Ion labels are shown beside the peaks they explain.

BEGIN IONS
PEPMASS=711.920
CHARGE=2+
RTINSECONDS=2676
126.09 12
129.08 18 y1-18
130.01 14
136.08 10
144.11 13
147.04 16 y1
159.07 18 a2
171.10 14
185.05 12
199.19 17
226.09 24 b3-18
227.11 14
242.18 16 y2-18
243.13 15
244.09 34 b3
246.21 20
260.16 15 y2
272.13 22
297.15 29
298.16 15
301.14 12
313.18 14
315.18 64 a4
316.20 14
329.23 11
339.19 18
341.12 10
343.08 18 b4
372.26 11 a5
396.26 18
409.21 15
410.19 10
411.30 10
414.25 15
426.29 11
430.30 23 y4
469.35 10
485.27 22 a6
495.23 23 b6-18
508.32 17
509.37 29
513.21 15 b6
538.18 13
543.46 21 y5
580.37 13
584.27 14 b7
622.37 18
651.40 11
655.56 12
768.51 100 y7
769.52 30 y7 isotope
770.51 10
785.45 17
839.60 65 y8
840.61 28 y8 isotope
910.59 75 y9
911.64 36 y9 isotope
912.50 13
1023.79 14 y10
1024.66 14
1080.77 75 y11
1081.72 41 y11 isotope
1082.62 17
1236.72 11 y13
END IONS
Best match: ADGVGLAAPQIGILK
Confidence in the match: 99%
Other candidates: n/a
Molecular formula: C64H111N17O19
Theoretical neutral mass: 1421.8242 Da
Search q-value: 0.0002
Protein's organism: Ruminiclostridium cellulolyticum
Order not shown by the fragments: A1-D2, P9-Q10, G12-I13

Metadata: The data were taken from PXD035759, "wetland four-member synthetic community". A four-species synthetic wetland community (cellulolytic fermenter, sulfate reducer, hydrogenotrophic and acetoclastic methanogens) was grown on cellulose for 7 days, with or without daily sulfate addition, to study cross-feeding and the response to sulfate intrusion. Sample details: organism: Ruminiclostridium cellulolyticum + Desulfovibrio vulgaris + Methanospirillum hungatei + Methanosaeta concilii; strain: H10 + Hildenborough + JF-1 + GP6; material: cells (quad-culture cell pellet); medium: modified VM medium with 10 g/L cellulose. Digestion of the proteins employed trypsin. The instrument in this experiment was LTQ Orbitrap Elite; ions were fragmented by HCD. Fragment masses are of low resolution, good to about 0.5 m/z.